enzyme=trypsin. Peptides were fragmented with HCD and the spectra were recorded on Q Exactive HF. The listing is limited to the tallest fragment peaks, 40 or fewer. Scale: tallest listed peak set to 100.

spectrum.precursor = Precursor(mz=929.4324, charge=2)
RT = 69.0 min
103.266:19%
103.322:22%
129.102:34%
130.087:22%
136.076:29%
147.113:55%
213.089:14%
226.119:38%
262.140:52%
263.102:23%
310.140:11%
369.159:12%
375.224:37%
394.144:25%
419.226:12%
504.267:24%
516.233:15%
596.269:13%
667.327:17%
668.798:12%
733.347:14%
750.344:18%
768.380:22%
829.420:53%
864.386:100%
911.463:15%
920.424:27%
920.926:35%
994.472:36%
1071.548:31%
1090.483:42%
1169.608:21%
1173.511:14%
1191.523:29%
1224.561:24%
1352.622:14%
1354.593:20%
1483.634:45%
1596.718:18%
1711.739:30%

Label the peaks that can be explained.
147.113 [y(1) +K], 262.140 [y(2) +D], 375.224 [y(3) +L], 504.267 [y(4) +E], 667.327 [y(5) +Y], 768.380 [y(6) +T], 994.472 [y(8) +PE], 750.344 [b(6)], 864.386 [b(7) +N], 1090.483 [b(9) +PE], 1191.523 [b(10) +T], 596.269 [b(10)++], 1354.593 [b(11) +Y], 1483.634 [b(12) +E], 1596.718 [b(13) +L], 1711.739 [b(14) +D], 129.102 [y(1)-H2O], 130.087 [y(1)-NH3], 213.089 [b(2)-H2O], 1173.511 [b(10)-H2O], 668.798 [b(11)-H2O++], 920.424 [p-H2O++], 136.076 [immonium Y], 920.926 [p-H2O++ isotope]

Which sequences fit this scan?
(+42.01)-STRESFNPETYELDK - 99%